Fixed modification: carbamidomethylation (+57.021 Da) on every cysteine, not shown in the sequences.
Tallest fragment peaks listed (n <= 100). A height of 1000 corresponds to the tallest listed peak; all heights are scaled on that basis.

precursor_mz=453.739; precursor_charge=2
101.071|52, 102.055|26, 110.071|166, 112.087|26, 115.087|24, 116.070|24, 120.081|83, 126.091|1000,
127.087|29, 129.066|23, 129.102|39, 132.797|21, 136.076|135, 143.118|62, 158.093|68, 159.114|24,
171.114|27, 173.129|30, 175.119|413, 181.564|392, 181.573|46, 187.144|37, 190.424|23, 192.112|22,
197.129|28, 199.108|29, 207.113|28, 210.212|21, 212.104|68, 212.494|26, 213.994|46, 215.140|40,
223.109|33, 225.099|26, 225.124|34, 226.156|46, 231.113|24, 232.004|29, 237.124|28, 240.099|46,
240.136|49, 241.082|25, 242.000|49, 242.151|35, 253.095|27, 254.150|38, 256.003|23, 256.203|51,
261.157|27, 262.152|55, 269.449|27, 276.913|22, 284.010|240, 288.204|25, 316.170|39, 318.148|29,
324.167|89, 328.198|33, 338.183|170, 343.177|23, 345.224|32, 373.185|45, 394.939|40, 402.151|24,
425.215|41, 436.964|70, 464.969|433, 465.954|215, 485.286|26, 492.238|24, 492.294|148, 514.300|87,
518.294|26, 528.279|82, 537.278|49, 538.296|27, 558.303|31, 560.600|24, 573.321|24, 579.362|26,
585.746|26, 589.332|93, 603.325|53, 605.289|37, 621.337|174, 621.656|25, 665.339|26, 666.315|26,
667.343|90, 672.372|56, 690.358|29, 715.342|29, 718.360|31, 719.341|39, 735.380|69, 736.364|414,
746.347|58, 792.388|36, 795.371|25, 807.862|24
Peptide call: K[Acetyl]M[Oxidation]AETLR, more likely than not; alternatively [Acetyl]-KM[Oxidation]AETLR, less likely
Positional isomers that this scan does not fully resolve.
Taxon: Saccharomyces cerevisiae
Precursor neutral mass: 905.463 Da
Peaks accounted for (first sequence):
| m/z | ion |
|---|---|
| 102.055 | Imm-E |
| 112.087 | Imm-R-NH3 |
| 126.091 | Imm-K(ac)-NH3 |
| 143.118 | a1 |
| 158.093 | y1-NH3 |
| 175.119 | y1 |
| 254.150 | b2-CH4SO |
| 288.204 | y2 |
| 318.148 | b2 |
| 518.294 | y4 |
| 589.332 | y5 |
| 672.372 | y6-CH4SO |
| 718.360 | y6-H2O |
| 719.341 | y6-NH3 |
| 736.364 | y6 |

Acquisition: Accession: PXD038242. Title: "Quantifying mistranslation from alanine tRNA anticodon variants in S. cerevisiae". The sample derives from Saccharomyces cerevisiae. The digest was prepared with trypsin. The measurements used Orbitrap Eclipse as the mass spectrometer and HCD for fragmentation.